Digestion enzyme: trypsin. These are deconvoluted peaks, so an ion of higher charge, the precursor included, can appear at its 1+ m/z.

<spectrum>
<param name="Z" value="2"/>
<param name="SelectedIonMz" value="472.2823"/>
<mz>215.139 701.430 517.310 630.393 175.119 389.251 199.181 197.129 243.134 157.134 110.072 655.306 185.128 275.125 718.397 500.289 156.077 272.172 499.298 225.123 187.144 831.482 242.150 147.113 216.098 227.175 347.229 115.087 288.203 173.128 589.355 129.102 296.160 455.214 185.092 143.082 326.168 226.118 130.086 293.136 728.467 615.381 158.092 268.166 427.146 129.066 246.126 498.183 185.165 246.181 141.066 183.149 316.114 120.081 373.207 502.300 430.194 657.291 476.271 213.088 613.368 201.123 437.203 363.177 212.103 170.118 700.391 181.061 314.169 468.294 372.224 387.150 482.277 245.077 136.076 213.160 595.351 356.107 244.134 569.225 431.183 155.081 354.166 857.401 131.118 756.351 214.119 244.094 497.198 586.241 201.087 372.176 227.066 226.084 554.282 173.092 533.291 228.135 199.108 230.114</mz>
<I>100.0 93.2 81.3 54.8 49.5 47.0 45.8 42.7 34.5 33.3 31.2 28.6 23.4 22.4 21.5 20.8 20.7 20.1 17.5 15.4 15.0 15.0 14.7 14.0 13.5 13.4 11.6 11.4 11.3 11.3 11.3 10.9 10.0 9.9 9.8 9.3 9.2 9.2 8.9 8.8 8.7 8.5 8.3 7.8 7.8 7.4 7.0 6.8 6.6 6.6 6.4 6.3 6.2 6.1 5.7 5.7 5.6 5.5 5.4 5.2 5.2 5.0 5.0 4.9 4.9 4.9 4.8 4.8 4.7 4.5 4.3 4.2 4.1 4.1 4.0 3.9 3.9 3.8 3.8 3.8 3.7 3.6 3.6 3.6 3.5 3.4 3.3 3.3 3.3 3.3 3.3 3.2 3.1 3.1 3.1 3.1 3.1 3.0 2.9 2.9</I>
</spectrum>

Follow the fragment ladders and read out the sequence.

The precursor appears at m/z 472.2823 with charge 2+; its neutral mass is 942.550 Da.

Series: y; read from: C-terminus; start: water plus a proton (19.018):
y1 175.119: +156.101 = R
y2 288.203: +113.084 = L/I
y3 389.251: +101.048 = T
y4 517.310: +128.059 = Q
y5 630.393: +113.083 = L/I
y6 701.430: +71.037 = A
Gap between the last y ion and the whole peptide (MH+): 242.13 = perhaps E + L/I, or K + N (order unknown)

From a start of one proton (1.007), the b ions read from the N-terminal end:
b2 243.134: +242.127 = perhaps E + L/I, or K + N (order unknown)
b3 314.169: +71.035 = A

The steps fix [242.127]ALQTLR, where a mass stands for residues that they leave open. L stands for leucine or isoleucine, which have the same mass.

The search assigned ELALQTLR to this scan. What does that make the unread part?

242.127 Da is EL, whose residues add up to 242.127.
Calculated mass 942.550 Da; observed 942.550 Da.

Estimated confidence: 99%
Peak labels: [(175.12, "y1"), (288.20, "y2"), (389.25, "y3"), (517.31, "y4"), (630.39, "y5"), (701.43, "y6"), (243.13, "b2"), (314.17, "b3"), (158.09, "y1-NH3"), (372.22, "y3-NH3"), (499.30, "y4-H2O"), (613.37, "y5-NH3"), (225.12, "b2-H2O"), (296.16, "b3-H2O"), (215.14, "a2"), (157.13, "internal LA-CO"), (185.13, "internal LA"), (212.10, "internal QT-H2O"), (230.11, "internal QT"), (242.15, "internal LQ")]